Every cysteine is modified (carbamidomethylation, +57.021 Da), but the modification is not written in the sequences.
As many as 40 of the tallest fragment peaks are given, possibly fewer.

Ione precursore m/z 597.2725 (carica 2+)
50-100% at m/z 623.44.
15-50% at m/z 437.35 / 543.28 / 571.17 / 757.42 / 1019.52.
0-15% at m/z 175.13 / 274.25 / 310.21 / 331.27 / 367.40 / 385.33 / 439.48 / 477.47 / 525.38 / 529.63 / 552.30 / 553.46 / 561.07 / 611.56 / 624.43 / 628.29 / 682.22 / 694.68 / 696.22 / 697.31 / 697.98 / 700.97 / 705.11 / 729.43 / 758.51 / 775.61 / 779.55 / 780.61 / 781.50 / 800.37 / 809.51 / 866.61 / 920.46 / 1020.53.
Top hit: [Gln->pyro-Glu]-QESGWWYVR
Estimated confidence: confident
Modifications: cyclisation to pyroglutamate on the N-terminus
Precursor mass error: +0.2 ppm
Intensity explained: 87%
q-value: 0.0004
From protein: SH3 and PX domain-containing protein 2A (SH3PXD2A, Q5TCZ1)
Residues: 873-881
Organism: Homo sapiens
Precursor neutral mass: 1192.530 Da
Annotated peaks: {"y2": 274.25, "y3": 437.35, "y4": 623.44, "y5": 809.51, "y7++": 477.47, "b4": 385.33, "b5": 571.17, "b6": 757.42, "b7": 920.46, "b8": 1019.52, "b5-H2O": 553.46, "a5": 543.28, "a6": 729.43, "y4 iso1": 624.43, "b6 iso1": 758.51, "b8 iso1": 1020.53}

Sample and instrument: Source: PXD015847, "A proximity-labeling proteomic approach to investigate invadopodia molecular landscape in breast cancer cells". The biological source of the sample is Homo sapiens. Digestion enzyme: trypsin. Recorded on LTQ Orbitrap Velos. Low-resolution MS/MS; allow 0.5 m/z on fragment masses.